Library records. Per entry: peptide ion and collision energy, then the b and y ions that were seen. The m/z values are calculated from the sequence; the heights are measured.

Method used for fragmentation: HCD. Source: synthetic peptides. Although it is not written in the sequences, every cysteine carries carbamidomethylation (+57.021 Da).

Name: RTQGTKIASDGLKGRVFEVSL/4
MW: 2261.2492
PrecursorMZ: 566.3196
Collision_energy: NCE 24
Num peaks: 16
132.102 538 y1
219.134 564 y2
393.235 67 b7^2+
523.966 52 b15^3+
529.783 232 b10^2+
544.284 76 b5
558.294 92 b11^2+
602.856 159 y11^2+
606.011 49 b17^3+
649.025 453 b18^3+
672.379 57 b6
682.048 999 b19^3+
711.059 757 b20^3+
739.404 87 y14^2+
795.946 60 y15^2+
906.504 46 y8

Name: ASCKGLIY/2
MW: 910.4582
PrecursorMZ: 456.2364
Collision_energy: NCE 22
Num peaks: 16
159.076 94 b2
182.081 999 y1
295.165 159 y2
309.157 32 b6^2+
319.107 17 b3
365.699 97 b7^2+
377.202 32 y6^2+
408.249 2 y3
420.718 80 y7^2+
465.271 6 y4
504.223 15 b5
593.366 38 y5
617.308 499 b6
730.392 898 b7
753.396 182 y6
840.428 49 y7

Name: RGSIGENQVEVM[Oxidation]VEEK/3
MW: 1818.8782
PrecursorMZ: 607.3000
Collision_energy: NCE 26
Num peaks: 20
147.113 129 y1
203.103 42 y3^2+
276.155 44 y2
300.659 30 b6^2+
357.680 118 b7^2+
405.198 50 y3
414.246 201 b4
421.709 343 b8^2+
471.267 175 b5
489.744 44 y8^2+
504.266 56 y4
585.299 43 b11^2+
600.310 321 b6
651.302 164 y5
714.353 166 b7
750.370 278 y6
842.411 554 b8
879.413 999 y7
941.480 115 b9
978.481 380 y8

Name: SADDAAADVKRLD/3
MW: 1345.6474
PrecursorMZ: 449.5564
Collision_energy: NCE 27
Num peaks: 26
134.045 5 y1
159.076 317 b2
202.119 6 y3^2+
247.129 7 y2
266.166 6 y4^2+
274.103 55 b3
315.700 97 y5^2+
373.214 24 y6^2+
389.130 9 b4
403.230 42 y3
408.732 76 y7^2+
444.251 154 y8^2+
460.167 5 b5
479.769 257 y9^2+
531.205 3 b6
531.325 65 y4
537.283 256 y10^2+
594.796 999 y11^2+
630.315 140 y12^2+
630.393 35 y5
717.269 2 b8
745.420 93 y6
816.457 109 y7
887.495 52 y8
958.532 13 y9
1073.559 2 y10

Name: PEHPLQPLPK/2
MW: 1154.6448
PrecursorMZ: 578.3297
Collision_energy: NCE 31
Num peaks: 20
147.113 71 y1
227.103 64 b2
244.166 735 y2
351.682 127 b6^2+
357.250 16 y3
364.162 408 b3
396.753 79 y7^2+
400.208 110 b7^2+
454.302 227 y4
465.282 511 y8^2+
529.803 42 y9^2+
574.298 72 b5
582.361 27 y5
695.445 62 y6
702.357 290 b6
792.498 999 y7
799.410 38 b7
912.494 292 b8
929.557 97 y8
1058.599 26 y9

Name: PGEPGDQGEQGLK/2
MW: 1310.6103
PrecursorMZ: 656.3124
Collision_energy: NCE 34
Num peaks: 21
147.113 108 y1
155.081 547 b2
260.197 19 y2
284.124 785 b3
317.218 91 y3
381.177 23 b4
445.277 93 y4
514.754 634 y10^2+
553.225 81 b6
574.320 27 y5
631.341 191 y6
759.400 148 y7
867.348 24 b9
874.427 76 y8
931.448 175 y9
995.406 14 b10
1028.501 999 y10
1052.428 32 b11
1157.543 28 y11
1165.512 20 b12
1214.565 150 y12

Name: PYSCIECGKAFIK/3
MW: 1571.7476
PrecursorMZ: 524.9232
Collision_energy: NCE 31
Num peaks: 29
147.113 414 y1
204.136 20 y3^2+
260.197 153 y2
261.123 252 b2
332.213 23 y6^2+
348.155 86 b3
407.265 62 y3
412.228 129 y7^2+
476.750 52 y8^2+
478.302 145 y4
508.186 196 b4
533.292 109 y9^2+
548.234 8 b9^2+
583.752 97 b10^2+
606.397 37 y5
613.307 234 y10^2+
621.270 106 b5
656.823 999 y11^2+
663.419 213 y6
713.828 10 b12^2+
738.355 611 y12^2+
750.313 82 b6
823.449 345 y7
910.343 12 b7
952.492 296 y8
1065.576 150 y9
1095.460 17 b9
1225.607 22 y10
1313.565 9 b11